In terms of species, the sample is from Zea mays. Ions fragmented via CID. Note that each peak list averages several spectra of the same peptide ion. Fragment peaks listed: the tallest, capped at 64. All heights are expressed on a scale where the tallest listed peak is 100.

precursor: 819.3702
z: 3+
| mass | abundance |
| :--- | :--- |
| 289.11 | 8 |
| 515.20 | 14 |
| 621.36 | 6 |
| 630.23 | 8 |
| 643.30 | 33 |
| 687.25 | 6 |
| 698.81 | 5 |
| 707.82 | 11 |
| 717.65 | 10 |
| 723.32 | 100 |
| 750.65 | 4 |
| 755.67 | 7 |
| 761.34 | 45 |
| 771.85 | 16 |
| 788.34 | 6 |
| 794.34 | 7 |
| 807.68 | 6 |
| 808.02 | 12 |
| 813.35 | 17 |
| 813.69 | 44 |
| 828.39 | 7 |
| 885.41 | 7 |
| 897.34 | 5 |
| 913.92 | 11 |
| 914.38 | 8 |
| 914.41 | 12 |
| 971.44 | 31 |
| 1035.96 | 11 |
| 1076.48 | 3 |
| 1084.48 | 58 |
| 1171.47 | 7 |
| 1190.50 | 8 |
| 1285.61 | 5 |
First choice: SSNPEN(deam)GNIQEPEDDAHAIYVR
Conf.: 90%
Other candidates: none found
Elemental formula: C102H154N30O41 | Backbone bonds with an ion: 11 of 21 | Order not shown by the fragments: P12-H17, A18-R22
Annotated peaks: b3 at 289.11, b5 at 515.20, y5 at 621.36, b6 at 630.23, y11 2+ at 643.30, b7 at 687.25, y12-H2O 2+ at 698.81, y12 2+ at 707.82, y19 3+ at 723.32, y20 3+ at 761.34, y13 2+ at 771.85, precursor-H2O 3+ at 813.35, precursor-NH3 3+ at 813.69, y14 2+ at 828.39, y15 2+ at 885.41, b9-NH3 at 897.34, y16 2+ at 913.92, b9 at 914.38, y17 2+ at 971.44, y18 2+ at 1035.96, y19 2+ at 1084.48, b11 at 1171.47, y11 at 1285.61